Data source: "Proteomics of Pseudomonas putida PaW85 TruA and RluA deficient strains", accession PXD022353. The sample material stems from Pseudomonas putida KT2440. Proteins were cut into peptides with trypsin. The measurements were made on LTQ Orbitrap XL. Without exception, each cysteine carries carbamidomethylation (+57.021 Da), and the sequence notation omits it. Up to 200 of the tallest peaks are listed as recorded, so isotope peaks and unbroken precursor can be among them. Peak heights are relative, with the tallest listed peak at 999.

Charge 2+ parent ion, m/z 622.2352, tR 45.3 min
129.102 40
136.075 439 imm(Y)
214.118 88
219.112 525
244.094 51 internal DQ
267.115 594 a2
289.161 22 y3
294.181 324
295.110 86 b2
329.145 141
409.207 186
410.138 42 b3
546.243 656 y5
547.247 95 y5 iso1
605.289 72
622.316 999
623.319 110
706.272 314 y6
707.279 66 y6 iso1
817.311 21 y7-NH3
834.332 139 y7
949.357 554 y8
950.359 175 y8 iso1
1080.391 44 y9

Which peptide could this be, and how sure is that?
YMDQCPCGGR
Posterior probability: 0.99
Next best: none